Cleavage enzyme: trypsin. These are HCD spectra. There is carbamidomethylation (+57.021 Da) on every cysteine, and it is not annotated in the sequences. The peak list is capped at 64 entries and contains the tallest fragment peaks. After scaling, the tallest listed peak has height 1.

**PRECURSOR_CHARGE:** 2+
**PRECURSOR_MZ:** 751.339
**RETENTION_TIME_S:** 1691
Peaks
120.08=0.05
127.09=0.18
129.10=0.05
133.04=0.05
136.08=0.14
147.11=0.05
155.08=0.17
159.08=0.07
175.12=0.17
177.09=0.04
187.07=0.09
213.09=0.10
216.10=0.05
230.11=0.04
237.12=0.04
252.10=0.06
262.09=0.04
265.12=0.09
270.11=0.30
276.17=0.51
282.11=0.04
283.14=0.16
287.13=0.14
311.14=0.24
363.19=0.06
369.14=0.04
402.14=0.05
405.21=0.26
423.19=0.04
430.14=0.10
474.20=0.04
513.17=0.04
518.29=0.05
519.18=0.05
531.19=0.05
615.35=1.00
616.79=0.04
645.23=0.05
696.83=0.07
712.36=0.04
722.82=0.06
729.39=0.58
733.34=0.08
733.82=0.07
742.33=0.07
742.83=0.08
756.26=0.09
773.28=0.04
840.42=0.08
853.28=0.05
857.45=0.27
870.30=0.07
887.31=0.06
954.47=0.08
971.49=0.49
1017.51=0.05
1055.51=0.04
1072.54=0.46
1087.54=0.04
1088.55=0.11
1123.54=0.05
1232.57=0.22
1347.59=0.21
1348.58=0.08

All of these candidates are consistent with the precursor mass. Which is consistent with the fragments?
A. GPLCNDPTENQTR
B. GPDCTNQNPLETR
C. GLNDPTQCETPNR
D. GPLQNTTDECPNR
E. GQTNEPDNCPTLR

The answer is B, GPDCTNQNPLETR.

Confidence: 99%
Matched peaks: 127.09 -> a2, 133.04 -> immonium C(cam), 155.08 -> b2, 175.12 -> y1, 213.09 -> internal PD, 216.10 -> internal TN, 252.10 -> b3-H2O, 262.09 -> internal CT, 270.11 -> b3, 276.17 -> y2, 402.14 -> a4, 405.21 -> y3, 430.14 -> b4, 513.17 -> b5-H2O, 518.29 -> y4, 531.19 -> b5, 615.35 -> y5, 616.79 -> y10++, 645.23 -> b6, 712.36 -> y6-NH3, 722.82 -> y12++, 729.39 -> y6, 742.33 -> p-H2O++, 742.83 -> p-NH3++, 756.26 -> b7-NH3, 773.28 -> b7, 840.42 -> y7-NH3, 857.45 -> y7, 870.30 -> b8-NH3, 954.47 -> y8-NH3, 971.49 -> y8, 1055.51 -> y9-NH3, 1072.54 -> y9, 1232.57 -> y10, 1347.59 -> y11